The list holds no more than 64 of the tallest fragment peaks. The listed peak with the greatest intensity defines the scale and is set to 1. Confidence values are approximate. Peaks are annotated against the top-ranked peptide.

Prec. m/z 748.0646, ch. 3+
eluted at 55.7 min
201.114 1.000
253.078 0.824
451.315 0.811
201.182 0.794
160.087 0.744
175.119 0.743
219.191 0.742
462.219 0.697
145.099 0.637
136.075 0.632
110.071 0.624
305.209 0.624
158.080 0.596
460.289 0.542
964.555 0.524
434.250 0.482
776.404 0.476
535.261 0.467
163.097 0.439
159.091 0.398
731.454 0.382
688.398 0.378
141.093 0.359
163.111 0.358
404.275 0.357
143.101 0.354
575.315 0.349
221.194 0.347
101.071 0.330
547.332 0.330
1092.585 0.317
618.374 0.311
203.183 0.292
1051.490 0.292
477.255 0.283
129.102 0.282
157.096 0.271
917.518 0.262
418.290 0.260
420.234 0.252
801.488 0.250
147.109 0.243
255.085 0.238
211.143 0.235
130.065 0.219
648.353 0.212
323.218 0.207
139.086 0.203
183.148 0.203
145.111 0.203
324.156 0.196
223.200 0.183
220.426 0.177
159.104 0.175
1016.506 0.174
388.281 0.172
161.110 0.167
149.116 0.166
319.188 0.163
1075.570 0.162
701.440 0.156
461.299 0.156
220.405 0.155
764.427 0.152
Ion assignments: 101.07: Imm-Q; 136.08: Imm-Y; 175.12: y1+; 420.23: b1+; 460.29: y4+; 535.26: b2+; 575.32: y5+; 648.35: b3+; 688.40: y6+; 776.40: b4+; 801.49: y7+; 964.56: y8+; 1051.49: b7+; 1075.57: y9-NH3+; 1092.59: y9+
Best candidate: [iTRAQ8plex]-N[Deamidated]DIQM[Oxidation]AGVQYILDSVVR
Estimated confidence: firm, 99%
PTMs: an iTRAQ 8-plex tag on the N-terminus, deamidation on N1 and oxidation on M5
Calculated mass: 2241.1618 Da
Error: +4.5 ppm
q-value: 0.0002
Organism: Penaeus vannamei
Stretches of unproven order: M5-G7, S14-V16

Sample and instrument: Species of origin: Penaeus vannamei. Sample conditions: material: hepatopancreas; treatment: white spot syndrome virus infection; time: 12 h post infection. For digestion, trypsin was used. Acquired on Q Exactive HF.